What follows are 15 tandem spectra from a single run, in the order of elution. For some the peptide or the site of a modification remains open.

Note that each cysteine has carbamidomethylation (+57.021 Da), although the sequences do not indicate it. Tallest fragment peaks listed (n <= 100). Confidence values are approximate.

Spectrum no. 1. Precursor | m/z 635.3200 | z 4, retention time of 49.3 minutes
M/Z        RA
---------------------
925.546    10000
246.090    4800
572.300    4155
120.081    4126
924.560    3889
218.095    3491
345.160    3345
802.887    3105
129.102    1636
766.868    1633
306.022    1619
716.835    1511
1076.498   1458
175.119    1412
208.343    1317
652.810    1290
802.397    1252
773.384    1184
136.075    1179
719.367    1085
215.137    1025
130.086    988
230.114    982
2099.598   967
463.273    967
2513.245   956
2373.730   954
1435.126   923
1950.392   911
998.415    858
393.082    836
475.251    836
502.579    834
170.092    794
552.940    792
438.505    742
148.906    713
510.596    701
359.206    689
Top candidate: LPEHEINRADEVEALTFPPSSGK via the M+2 peak
Match confidence: good
Bonds covered: 5 of 22
Protein: Striatin (STRN, O43815)
Residues: 385-407
Measured neutral mass: 2537.251 Da (M+2 peak)
Stretches of unproven order: L1-I6, N7-E11, V12-E13, A14-F17, P19-K23
Labelled peaks:
ion	m/z
y5	475.251
y6 +P	572.300
b6	719.367
b11++	652.810
b13++ +VE	766.868
y1-H2O	129.102
y1-NH3	130.086
imm F	120.081

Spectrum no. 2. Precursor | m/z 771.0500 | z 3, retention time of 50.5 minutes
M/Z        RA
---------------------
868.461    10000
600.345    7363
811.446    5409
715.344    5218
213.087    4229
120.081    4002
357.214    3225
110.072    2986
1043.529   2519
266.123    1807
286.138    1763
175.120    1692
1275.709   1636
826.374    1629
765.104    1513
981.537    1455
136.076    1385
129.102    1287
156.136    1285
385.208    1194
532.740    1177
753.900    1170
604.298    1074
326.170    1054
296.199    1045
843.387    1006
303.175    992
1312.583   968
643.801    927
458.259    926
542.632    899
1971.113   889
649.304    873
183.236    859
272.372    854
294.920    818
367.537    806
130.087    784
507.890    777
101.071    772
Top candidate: PDLASGHGPYSFTLGPNPTVQR
Match confidence: good
Bonds covered: 8 of 21
Protein: Cadherin-16 (CDH16, O75309)
Residues: 693-714
Measured neutral mass: 2310.128 Da
Cleavage: one end was not made by the enzyme
Stretches of unproven order: P1-D2, A4-T13, P16-N17, P18-V20
Labelled peaks:
ion	m/z
y1 +R	175.120
y2 +Q	303.175
y5 +PTV	600.345
y7 +PN	811.446
y8 +G	868.461
y9 +L	981.537
b2 +PD	213.087
b3 +L	326.170
b11-H2O++	532.740
b13-H2O	1312.583
imm Q	101.071
imm H	110.072
imm F	120.081
imm Y	136.076

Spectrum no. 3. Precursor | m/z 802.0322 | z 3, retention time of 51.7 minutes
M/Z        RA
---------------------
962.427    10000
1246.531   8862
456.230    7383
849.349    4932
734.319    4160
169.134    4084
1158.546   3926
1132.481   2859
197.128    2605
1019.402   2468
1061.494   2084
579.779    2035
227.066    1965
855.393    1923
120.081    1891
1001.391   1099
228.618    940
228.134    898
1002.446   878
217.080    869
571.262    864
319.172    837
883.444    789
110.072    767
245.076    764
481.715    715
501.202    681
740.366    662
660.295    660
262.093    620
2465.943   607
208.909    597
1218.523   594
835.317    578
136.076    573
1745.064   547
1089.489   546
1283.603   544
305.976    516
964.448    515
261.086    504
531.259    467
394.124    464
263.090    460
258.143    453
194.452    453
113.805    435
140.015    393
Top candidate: [+42.0106]-DSFDDRGPSLNPVLDYDHGSR
Match confidence: good
Bonds covered: 12 of 20
Protein: Matrin-3 (MATR3, P43243)
Residues: 187-207
Measured neutral mass: 2403.075 Da
Stretches of unproven order: D1-S2, F3-G7, P8-S9, G19-R21
Labelled peaks:
ion	m/z
y3 +GSR	319.172
y4 +H	456.230
y4++	228.618
y5 +D	571.262
y6 +Y	734.319
y7 +D	849.349
y8 +L	962.427
y8++	481.715
y9 +V	1061.494
y9++	531.259
y10 +P	1158.546
y10++	579.779
b2 +[+42.0106]-DS	245.076
b7	835.317
b9 +PS	1019.402
b10 +L	1132.481
b11 +N	1246.531
b2-H2O	227.066
b9-H2O	1001.391
b9-H2O++	501.202
a2	217.080
int. PV-CO	169.134
int. PV	197.128
int. LN	228.134
int. DYD	394.124
imm H	110.072
imm F	120.081
imm Y	136.076

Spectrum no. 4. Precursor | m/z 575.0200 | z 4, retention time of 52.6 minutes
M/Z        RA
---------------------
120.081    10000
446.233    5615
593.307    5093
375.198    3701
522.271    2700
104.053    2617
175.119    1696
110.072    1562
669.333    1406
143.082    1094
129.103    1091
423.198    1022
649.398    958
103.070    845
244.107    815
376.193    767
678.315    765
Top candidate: VEGHVFPEFKESDAMFAAER via the M+1 peak
Match confidence: good
Bonds covered: 7 of 19
Protein: Hepatocyte growth factor-regulated tyrosine kinase substrate (HGS, O14964)
Residues: 137-156
Measured neutral mass: 2296.051 Da (M+1 peak)
Stretches of unproven order: V1-H4, P7-M15, A18-E19
Labelled peaks:
ion	m/z
y1 +R	175.119
y3 +AE	375.198
y4 +A	446.233
y5 +F	593.307
b4	423.198
b5 +V	522.271
b6 +F	669.333
int. AA	143.082
imm M	104.053
imm H	110.072
imm F	120.081

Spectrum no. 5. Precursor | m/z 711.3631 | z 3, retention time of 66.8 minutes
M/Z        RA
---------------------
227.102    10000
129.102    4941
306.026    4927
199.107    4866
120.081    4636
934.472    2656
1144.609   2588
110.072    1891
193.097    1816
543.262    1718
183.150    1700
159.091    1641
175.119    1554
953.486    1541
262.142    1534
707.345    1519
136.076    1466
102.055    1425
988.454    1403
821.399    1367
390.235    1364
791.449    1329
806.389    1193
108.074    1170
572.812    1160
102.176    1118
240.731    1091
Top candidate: [+26.0157]-EAVEKEFEPLLNWMKDK
Match confidence: good
Bonds covered: 8 of 16
Protein: Endoplasmin (HSP90B1, P14625)
Residues: 609-625
Measured neutral mass: 2131.067 Da
Stretches of unproven order: E1-A2, V3-E8, W13-M14, D16-K17
Labelled peaks:
ion	m/z
y2 +DK	262.142
y3 +K	390.235
y5 +WM	707.345
y6 +N	821.399
y7 +L	934.472
y9 +PL	1144.609
y9++	572.812
y15++	953.486
b2 +[+26.0157]-EA	227.102
b8	988.454
b9++ +P	543.262
y1-H2O	129.102
a2	199.107
imm E	102.055
imm F	120.081
imm W	159.091

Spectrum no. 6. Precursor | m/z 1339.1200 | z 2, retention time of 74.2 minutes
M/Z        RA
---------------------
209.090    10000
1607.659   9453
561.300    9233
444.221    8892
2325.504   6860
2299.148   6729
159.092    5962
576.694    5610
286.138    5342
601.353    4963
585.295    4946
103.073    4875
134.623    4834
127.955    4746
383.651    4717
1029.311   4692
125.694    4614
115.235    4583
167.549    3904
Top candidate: AVDWIFSHIDDLDAEAAMDISEGR via the M+1 peak
Match confidence: tentative
Measured neutral mass: 2676.225 Da (M+1 peak)
Labelled peaks:
ion	m/z
y5	561.300
y15	1607.659
b3 +AVD	286.138
b5 +WI	585.295
imm W	159.092

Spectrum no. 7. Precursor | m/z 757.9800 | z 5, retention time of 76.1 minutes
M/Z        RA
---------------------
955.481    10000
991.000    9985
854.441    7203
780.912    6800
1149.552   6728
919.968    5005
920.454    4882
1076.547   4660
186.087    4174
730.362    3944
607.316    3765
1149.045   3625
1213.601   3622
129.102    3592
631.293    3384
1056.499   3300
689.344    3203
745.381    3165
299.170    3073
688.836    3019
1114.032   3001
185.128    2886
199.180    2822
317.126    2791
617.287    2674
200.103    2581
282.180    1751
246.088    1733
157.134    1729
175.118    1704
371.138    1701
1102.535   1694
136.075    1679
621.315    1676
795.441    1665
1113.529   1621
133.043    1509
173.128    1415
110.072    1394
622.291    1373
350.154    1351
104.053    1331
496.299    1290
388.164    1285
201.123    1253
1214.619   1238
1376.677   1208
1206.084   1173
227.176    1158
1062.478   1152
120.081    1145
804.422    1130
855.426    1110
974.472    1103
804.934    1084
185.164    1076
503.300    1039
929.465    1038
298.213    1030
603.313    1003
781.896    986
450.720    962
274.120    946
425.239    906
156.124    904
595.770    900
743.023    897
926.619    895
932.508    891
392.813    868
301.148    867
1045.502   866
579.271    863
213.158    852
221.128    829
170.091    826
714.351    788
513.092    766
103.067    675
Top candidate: DKATSNICTAQALLANMAAMFAIYHGSHGLEHIAR via the M+2 peak
Match confidence: good
Alternatives: DKATSNICTAQALLAN[+0.9840]MAAMFAIYHGSHGLEHIAR via the M+1 peak, speculative
A deamidated peptide is hard to tell from a heavier isotope of the unmodified one.
Bonds covered: 21 of 34
Protein: Glycine dehydrogenase (decarboxylating), mitochondrial (GLDC, P23378)
Residues: 375-409
Measured neutral mass: 3784.864 Da (M+2 peak)
Stretches of unproven order: D1-N6, C8-A10, G26-S27, G29-E31, H32-A34
Labelled peaks (first sequence):
ion	m/z
y1 +R	175.118
y4 +HIA	496.299
y7 +GLE	795.441
y8 +H	932.508
y10 +GS	1076.547
y11 +H	1213.601
y11++	607.316
y12 +Y	1376.677
y12++	688.836
y13++ +I	745.381
y14++ +A	780.912
y15++ +F	854.441
y16++ +M	919.968
y17++ +A	955.481
y18++ +A	991.000
y19++ +M	1056.499
y20++ +N	1113.529
y21++ +A	1149.045
b6	617.287
b7 +I	730.362
b10 +CTA	1062.478
b11++ +Q	595.770
b12++ +A	631.293
b12-H2O++	622.291
int. AL-CO	157.134
int. AL	185.128
int. AN	186.087
int. LL-CO	199.180
int. AQ	200.103
int. LL	227.176
int. NM	246.088
int. IC	274.120
int. ALL	298.213
int. LAN	299.170
int. TAQ	301.148
int. ANM	317.126
int. NIC	388.164
imm M	104.053
imm H	110.072
imm F	120.081
imm C(cam)	133.043
imm Y	136.075
y20++ M+1	1114.032
y21++ M+1	1149.552

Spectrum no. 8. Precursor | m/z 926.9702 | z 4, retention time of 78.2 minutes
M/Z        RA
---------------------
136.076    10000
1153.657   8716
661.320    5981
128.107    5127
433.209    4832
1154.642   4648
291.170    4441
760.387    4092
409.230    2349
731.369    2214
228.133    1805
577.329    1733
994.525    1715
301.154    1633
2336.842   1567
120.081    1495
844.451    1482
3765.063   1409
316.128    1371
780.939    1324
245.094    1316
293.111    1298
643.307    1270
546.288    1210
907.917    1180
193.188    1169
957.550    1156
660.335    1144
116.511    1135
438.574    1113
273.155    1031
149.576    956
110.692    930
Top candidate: [+42.0106]-LYNLDVFQYELYNPM[+15.9949]ALYGSVPVLLAHNPHR
Match confidence: speculative
Measured neutral mass: 3703.852 Da
Labelled peaks:
ion	m/z
y3 +PHR	409.230
y5 +HN	660.335
y6 +A	731.369
y7 +L	844.451
y8 +L	957.550
y10 +PV	1153.657
y10++	577.329
y18++	994.525
b3 +[+42.0106]-LYN	433.209
b4 +L	546.288
b5 +D	661.320
b6 +V	760.387
b2-H2O	301.154
b5-H2O	643.307
a1	128.107
a2	291.170
int. NL	228.133
int. PM[+15.9949]	245.094
int. YE	293.111
imm F	120.081
imm Y	136.076

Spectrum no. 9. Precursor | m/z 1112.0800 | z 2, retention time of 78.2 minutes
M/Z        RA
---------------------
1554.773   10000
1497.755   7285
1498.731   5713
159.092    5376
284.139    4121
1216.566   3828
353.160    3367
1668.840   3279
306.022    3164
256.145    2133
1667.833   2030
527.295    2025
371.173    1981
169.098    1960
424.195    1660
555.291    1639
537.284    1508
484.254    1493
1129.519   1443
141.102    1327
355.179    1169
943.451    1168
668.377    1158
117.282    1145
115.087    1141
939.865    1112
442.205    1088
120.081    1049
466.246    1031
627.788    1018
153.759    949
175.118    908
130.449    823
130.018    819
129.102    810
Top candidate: APWSLLGPALSWQFSSYVGR via the M+1 peak
Match confidence: good
Bonds covered: 9 of 19
Protein: Signal transducer and activator of transcription 2 (STAT2, P52630)
Residues: 491-510
Measured neutral mass: 2222.145 Da (M+1 peak)
Stretches of unproven order: A1-P2, P8-L10, S11-W12, Q13-G19
Labelled peaks:
ion	m/z
y1 +R	175.118
y8	943.451
y10 +SW	1216.566
y13 +PAL	1497.755
y14 +G	1554.773
y15 +L	1667.833
b2 +AP	169.098
b3 +W	355.179
b4 +S	442.205
b5 +L	555.291
b6 +L	668.377
b4-H2O	424.195
b5-H2O	537.284
a2	141.102
a5	527.295
int. PW-CO	256.145
int. PW	284.139
int. PWS-H2O	353.160
int. PWS	371.173
int. PWSL	484.254
imm F	120.081
imm W	159.092
y15 M+1	1668.840

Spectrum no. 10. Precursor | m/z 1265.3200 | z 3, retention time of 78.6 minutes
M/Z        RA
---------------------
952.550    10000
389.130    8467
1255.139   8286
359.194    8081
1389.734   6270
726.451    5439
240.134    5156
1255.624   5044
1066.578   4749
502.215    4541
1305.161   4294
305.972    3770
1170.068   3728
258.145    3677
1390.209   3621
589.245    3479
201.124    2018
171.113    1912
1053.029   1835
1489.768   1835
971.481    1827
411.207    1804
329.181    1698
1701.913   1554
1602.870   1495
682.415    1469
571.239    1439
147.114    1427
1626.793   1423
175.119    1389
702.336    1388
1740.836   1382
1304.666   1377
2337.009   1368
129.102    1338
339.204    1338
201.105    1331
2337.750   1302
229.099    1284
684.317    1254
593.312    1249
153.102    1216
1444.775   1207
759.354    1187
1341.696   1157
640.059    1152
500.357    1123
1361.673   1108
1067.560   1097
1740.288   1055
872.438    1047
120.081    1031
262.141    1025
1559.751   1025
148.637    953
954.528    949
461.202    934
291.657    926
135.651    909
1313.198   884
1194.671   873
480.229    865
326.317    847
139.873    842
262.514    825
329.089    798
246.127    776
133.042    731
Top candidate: ISIPMCLSLGLVGLSFCGADVGGFFKNPEPELLVR via the M+1 peak
Match confidence: good
Bonds covered: 16 of 34
Protein: Neutral alpha-glucosidase AB (GANAB, Q14697)
Residues: 628-662
Measured neutral mass: 3792.938 Da (M+1 peak)
Stretches of unproven order: I1-S2, I3-C6, S8-L9, G10-L11, G13-L14, S15-F16, C17-D20, G22-F25, P28-E29, P30-E31, L32-V34
Labelled peaks:
ion	m/z
y1 +R	175.119
y4 +LLV	500.357
y6 +PE	726.451
y8 +PE	952.550
y9 +N	1066.578
y10 +K	1194.671
y14	1602.870
y15 +V	1701.913
y19++	1053.029
y21++ +SF	1170.068
y23++ +GL	1255.139
y24++ +V	1304.666
y26++ +GL	1389.734
y28++ +SL	1489.768
b2 +IS	201.124
b6	702.336
b6-H2O	684.317
int. SLG-H2O	240.134
int. SLG	258.145
int. PMC	389.130
int. IPMC	502.215
int. PMCLS	589.245
imm F	120.081
imm C(cam)	133.042
y24++ M+1	1305.161

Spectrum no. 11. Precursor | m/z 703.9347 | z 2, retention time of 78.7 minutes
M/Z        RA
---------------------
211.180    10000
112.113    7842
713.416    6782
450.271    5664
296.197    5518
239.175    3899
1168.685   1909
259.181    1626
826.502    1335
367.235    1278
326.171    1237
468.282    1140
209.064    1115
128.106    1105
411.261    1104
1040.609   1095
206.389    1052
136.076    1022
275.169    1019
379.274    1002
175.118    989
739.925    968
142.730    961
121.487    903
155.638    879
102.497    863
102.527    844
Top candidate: [+26.0157]-VLGATLLPDLIQK
Match confidence: good
Bonds covered: 7 of 12
Protein: Puromycin-sensitive aminopeptidase (NPEPPS, P55786)
Residues: 782-794
Measured neutral mass: 1405.855 Da
Stretches of unproven order: V1-L2, P8-I11, Q12-K13
Labelled peaks:
ion	m/z
y2 +QK	275.169
y6	713.416
y7 +L	826.502
y11	1168.685
b2 +[+26.0157]-VL	239.175
b3 +G	296.197
b4 +A	367.235
b5 +T	468.282
b5-H2O	450.271
a2	211.180
int. LPD	326.171

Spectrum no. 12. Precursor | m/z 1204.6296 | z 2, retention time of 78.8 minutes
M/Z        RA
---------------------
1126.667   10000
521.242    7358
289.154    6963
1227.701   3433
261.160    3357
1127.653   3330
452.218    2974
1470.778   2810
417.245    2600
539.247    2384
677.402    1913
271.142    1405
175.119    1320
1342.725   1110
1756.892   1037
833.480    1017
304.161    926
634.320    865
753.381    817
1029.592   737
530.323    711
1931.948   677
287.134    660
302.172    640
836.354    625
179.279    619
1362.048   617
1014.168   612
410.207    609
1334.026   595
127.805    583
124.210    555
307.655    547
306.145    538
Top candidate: [+42.0106]-VFYSITGQGADTPPVGVFIIER
Match confidence: good
Bonds covered: 16 of 21
Protein: Cadherin-1 (CDH1, P12830)
Residues: 188-209
Measured neutral mass: 2407.245 Da
Stretches of unproven order: V1-F2, G7-Q8, G9-A10, P14-V15, G16-V17
Labelled peaks:
ion	m/z
y1 +R	175.119
y2 +E	304.161
y3 +I	417.245
y4 +I	530.323
y5 +F	677.402
y7 +GV	833.480
y9 +PV	1029.592
y10 +P	1126.667
y11 +T	1227.701
y12 +D	1342.725
y14 +GA	1470.778
y17 +TGQ	1756.892
b2 +[+42.0106]-VF	289.154
b3 +Y	452.218
b4 +S	539.247
b6 +IT	753.381
y2-NH3	287.134
b2-H2O	271.142
b4-H2O	521.242
b5-H2O	634.320
a2	261.160
int. SIT	302.172

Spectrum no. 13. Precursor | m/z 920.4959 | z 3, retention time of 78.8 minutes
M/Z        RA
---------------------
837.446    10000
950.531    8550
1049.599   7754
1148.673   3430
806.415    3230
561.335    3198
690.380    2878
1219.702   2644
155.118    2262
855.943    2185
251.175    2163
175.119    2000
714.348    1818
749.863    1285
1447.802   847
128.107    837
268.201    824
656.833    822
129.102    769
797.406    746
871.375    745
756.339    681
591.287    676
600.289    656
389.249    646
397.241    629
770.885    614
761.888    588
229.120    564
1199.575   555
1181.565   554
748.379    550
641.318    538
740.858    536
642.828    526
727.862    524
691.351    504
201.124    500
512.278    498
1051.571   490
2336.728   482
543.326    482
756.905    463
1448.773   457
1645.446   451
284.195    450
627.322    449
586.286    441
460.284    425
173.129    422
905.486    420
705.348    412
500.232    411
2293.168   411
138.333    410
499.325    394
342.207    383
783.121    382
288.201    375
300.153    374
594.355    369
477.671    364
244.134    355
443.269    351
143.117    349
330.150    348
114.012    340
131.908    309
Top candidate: [+26.0157]-IKEDEDDKTVLDLAVVLFETATLR
Match confidence: good
Bonds covered: 21 of 23
Protein: Endoplasmin (HSP90B1, P14625)
Residues: 701-724
Measured neutral mass: 2758.466 Da
Stretches of unproven order: I1-K2, T9-V10
Labelled peaks:
ion	m/z
y1 +R	175.119
y2 +L	288.201
y3 +T	389.249
y4 +A	460.284
y5 +T	561.335
y6 +E	690.380
y7 +F	837.446
y8 +L	950.531
y9 +V	1049.599
y10 +V	1148.673
y11 +A	1219.702
y13 +DL	1447.802
b2 +[+26.0157]-IK	268.201
b3 +E	397.241
b4 +D	512.278
b5 +E	641.318
b6 +D	756.339
b7 +D	871.375
b8++ +K	500.232
b10 +TV	1199.575
b10++	600.289
b11++ +L	656.833
b12++ +D	714.348
b13++ +L	770.885
b14++ +A	806.415
b15++ +V	855.943
b16++ +V	905.486
y4-NH3	443.269
y5-H2O	543.326
y19-NH3++	1051.571
b2-NH3	251.175
b10-H2O	1181.565
b10-H2O++	591.287
b12-H2O++	705.348
b13-H2O++	761.888
b14-H2O++	797.406
int. TV-CO	173.129
int. TV	201.124
int. LD	229.120
int. LAV	284.195
int. DLA	300.153

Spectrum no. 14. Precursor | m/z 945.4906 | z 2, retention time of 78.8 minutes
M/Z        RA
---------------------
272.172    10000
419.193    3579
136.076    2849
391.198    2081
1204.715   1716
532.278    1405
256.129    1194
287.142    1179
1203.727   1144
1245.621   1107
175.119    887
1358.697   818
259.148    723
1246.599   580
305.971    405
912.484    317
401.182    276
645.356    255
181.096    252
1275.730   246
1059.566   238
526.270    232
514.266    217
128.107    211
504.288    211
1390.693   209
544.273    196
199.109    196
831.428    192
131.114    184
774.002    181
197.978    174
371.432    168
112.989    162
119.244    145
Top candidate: [+42.0106]-VGGYILGEFGNLIAGDPR
Match confidence: good
Bonds covered: 9 of 17
Measured neutral mass: 1888.967 Da
Stretches of unproven order: V1-G2, G7-E8, G10-D16
Labelled peaks:
ion	m/z
y1 +R	175.119
y2 +P	272.172
y9	912.484
y10 +F	1059.566
y12 +GE	1245.621
y13 +L	1358.697
b2 +[+42.0106]-VG	199.109
b3 +G	256.129
b4 +Y	419.193
b5 +I	532.278
b6 +L	645.356
b8 +GE	831.428
b2-H2O	181.096
b4-H2O	401.182
b5-H2O	514.266
a4	391.198
imm Y	136.076

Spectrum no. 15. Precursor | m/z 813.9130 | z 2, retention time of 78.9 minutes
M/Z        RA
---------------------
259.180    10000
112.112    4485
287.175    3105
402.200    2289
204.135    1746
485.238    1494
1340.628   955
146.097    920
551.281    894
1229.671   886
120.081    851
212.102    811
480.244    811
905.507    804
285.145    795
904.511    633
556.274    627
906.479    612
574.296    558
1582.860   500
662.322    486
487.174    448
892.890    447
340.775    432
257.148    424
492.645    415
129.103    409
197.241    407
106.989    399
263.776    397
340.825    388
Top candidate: [+26.0157]-FLDTAFNLQAFEGK
Match confidence: good
Bonds covered: 7 of 13
Protein: 2-oxoglutarate dehydrogenase-like, mitochondrial (OGDHL, Q9ULD0)
Residues: 995-1008
Measured neutral mass: 1625.811 Da
Stretches of unproven order: F1-L2, T4-A5, N7-Q9, F11-E12, G13-K14
Labelled peaks:
ion	m/z
y2 +GK	204.135
y4 +FE	480.244
y5 +A	551.281
y8 +NLQ	906.479
y12	1340.628
b2 +[+26.0157]-FL	287.175
b3 +D	402.200
b5 +TA	574.296
y1-H2O	129.103
y6-NH3	662.322
b4-H2O	485.238
b5-H2O	556.274
a1	146.097
a2	259.180
imm F	120.081

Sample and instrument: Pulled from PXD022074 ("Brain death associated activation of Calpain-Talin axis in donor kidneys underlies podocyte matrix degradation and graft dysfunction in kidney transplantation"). The sample was obtained from Homo sapiens. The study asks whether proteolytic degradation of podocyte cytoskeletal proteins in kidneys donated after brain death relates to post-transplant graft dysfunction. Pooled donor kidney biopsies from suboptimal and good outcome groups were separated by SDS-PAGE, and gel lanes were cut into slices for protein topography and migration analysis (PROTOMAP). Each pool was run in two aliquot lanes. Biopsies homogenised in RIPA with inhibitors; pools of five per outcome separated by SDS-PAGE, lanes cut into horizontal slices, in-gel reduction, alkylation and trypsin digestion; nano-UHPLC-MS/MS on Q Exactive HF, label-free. Protease for the digest: trypsin. The data come from Q Exactive HF.